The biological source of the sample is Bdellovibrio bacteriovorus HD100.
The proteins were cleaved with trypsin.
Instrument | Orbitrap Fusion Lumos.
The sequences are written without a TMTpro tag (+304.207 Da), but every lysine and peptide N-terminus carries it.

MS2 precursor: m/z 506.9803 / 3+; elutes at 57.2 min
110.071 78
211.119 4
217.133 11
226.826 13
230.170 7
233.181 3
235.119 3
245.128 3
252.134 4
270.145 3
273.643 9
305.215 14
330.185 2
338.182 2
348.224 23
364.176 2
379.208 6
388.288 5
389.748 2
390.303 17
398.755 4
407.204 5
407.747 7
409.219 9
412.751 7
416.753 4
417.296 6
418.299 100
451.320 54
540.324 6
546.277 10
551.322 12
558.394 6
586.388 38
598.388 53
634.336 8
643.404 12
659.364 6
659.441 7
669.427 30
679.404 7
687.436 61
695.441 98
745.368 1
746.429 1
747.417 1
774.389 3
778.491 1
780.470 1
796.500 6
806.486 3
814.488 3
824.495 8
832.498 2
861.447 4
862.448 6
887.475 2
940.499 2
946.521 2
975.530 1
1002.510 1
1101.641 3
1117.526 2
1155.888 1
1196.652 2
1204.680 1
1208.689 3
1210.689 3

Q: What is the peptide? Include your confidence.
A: LPATHPFK (firm)

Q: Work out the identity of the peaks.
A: {"H immonium": 110.071, "internal PF-CO": 217.133, "internal HP": 235.119, "internal PF": 245.128, "internal PAT-H2O": 252.134, "internal PAT": 270.145, "whole tag": 305.215, "y(3)++": 348.224, "a(1)+": 390.303, "internal PATH": 407.204, "b(5)++": 412.751, "y(4)++": 416.753, "b(1)+": 418.299, "y(1)+": 451.320, "y(7)++": 551.322, "a(3)+": 558.394, "b(3)+": 586.388, "y(2)+": 598.388, "a(4)+": 659.441, "b(4)-H2O+": 669.427, "b(4)+": 687.436, "y(3)+": 695.441, "a(5)+": 796.500, "b(5)-H2O+": 806.486, "y(4)-H2O+": 814.488, "b(5)+": 824.495, "y(4)+": 832.498, "y(7)+": 1101.641}
Likely co-fragmented peptide: VDDLDIHAYR [z=3] - y(2)+ 338.182, y(3)+ 409.219, y(4)+ 546.277, b(3)+ 634.336, y(5)+ 659.364, b(4)+ 747.417, y(6)+ 774.389, b(5)+ 862.448, y(7)+ 887.475, b(6)+ 975.530, y(9)+ 1117.526